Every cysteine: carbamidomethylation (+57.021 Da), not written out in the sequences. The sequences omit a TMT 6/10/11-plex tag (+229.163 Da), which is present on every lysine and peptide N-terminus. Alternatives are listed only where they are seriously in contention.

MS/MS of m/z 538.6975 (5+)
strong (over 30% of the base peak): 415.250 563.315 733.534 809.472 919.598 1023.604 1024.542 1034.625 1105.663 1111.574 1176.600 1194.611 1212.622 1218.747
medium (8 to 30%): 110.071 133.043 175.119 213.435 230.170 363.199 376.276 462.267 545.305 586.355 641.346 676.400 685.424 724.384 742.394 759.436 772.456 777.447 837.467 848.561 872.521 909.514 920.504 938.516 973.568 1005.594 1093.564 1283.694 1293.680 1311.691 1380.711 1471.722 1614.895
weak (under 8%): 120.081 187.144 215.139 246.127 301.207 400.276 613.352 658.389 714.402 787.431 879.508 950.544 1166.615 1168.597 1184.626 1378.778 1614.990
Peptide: VAWVSHDSTVCLADADKK
P(correct): 0.99
PTMs: only the fixed ones | Molecular formula: C110[13C]12H196N27[15N]3O35S | Precursor mass error: -0.1 ppm | Cleavages seen: 16 of 17 | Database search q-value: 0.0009 | From protein: Actin-related protein 2/3 complex subunit 1B (ARPC1B, O15143) | Position in protein: 217-234
Peak labels:
* 110.071 = H immonium
* 133.043 = C(cam) immonium
* 230.170 = whole tag
* 376.276 = y1+
* 400.276 = b2+
* 586.355 = b3+
* 685.424 = b4+
* 733.534 = y2+
* 772.456 = b5+
* 848.561 = y3+
* 909.514 = b6+
* 919.598 = y4+
* 1024.542 = b7+
* 1034.625 = y5+
* 1093.564 = b8-H2O+
* 1105.663 = y6+
* 1111.574 = b8+
* 1184.626 = a9+
* 1194.611 = b9-H2O+
* 1212.622 = b9+
* 1218.747 = y7+
* 1283.694 = a10+
* 1293.680 = b10-H2O+
* 1311.691 = b10+
* 1378.778 = y8+
* 1471.722 = b11+

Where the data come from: This one is from Homo sapiens. Digestion protease: trypsin. Source instrument: Q Exactive HF-X. Charge deconvolution was applied to those fragments whose charge was readable.